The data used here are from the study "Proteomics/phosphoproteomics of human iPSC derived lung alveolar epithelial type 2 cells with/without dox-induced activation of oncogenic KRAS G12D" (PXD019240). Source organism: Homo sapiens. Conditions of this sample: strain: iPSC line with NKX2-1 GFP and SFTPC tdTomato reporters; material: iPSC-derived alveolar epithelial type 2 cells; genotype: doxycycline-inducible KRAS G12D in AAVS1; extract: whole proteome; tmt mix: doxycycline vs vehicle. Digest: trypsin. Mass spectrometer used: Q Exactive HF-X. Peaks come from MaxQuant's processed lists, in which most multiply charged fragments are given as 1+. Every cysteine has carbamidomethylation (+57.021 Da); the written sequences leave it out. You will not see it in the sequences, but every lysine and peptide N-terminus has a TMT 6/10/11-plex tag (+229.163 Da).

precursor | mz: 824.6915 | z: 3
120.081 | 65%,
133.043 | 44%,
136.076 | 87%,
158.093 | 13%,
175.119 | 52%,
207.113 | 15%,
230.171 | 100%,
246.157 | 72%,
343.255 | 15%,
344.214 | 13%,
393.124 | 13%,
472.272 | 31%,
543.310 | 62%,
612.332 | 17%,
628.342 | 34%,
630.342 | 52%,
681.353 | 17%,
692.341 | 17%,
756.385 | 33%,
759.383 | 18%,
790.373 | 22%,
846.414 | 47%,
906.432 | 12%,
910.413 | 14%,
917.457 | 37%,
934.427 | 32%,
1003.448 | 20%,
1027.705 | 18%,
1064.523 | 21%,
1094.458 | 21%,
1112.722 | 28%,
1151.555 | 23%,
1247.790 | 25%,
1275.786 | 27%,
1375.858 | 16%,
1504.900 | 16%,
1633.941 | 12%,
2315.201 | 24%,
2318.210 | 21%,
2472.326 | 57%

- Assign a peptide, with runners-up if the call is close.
  NQASCGSCYSFASMGM(ox)LEAR (95%)

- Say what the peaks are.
  120.081: F immonium, 133.043: C(cam) immonium, 136.076: Y immonium, 158.093: y1-NH3, 175.119: y1, 230.171: intact tag, 246.157: y2, 344.214: b1, 472.272: b2, 543.310: b3, 612.332: b4-H2O, 628.342: y6-CH4SO, 630.342: b4, 692.341: y6, 759.383: y7-CH4SO, 790.373: b5, 846.414: y8-CH4SO, 906.432: a7, 910.413: y8, 917.457: y9-CH4SO, 934.427: b7, 1064.523: y10-CH4SO, 1094.458: b8, 1151.555: y11-CH4SO

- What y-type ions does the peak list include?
  y1, y2, y6 and y8.

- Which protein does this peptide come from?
  Dipeptidyl peptidase 1 (CTSC, P53634), residues 251 to 270.

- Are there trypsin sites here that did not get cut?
  Missed sites: 0.

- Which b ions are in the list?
  b1, b2, b3, b4, b5, b7 and b8.